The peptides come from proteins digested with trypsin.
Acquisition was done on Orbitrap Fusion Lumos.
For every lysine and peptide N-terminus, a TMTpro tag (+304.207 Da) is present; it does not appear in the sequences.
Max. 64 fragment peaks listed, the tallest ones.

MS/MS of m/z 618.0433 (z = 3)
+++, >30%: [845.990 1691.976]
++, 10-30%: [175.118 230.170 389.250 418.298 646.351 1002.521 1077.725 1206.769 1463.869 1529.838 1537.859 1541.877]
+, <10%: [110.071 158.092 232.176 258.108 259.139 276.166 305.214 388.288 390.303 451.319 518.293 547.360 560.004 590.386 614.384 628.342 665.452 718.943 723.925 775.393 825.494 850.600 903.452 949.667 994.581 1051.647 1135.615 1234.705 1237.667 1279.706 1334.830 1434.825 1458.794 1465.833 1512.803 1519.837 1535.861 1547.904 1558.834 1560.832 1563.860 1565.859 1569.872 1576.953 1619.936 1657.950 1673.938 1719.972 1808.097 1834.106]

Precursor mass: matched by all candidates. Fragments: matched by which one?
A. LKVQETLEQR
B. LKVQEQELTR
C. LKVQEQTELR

B fits best. Matched b and y ion counts: 11 for A, 17 for B and 13 for C.

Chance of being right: 99%
Fragment annotation:
158.092 y1-NH3
175.118 y1
259.139 y2-NH3
276.166 y2
305.214 cleaved tag
389.250 y3
390.303 a1
418.298 b1
518.293 y4
628.342 y5-H2O
646.351 y5
723.925 b7-NH3++
775.393 y6
850.600 b2
903.452 y7
949.667 b3
1002.521 y8
1077.725 b4
1206.769 b5
1334.830 b6
1434.825 y9
1463.869 b7
1576.953 b8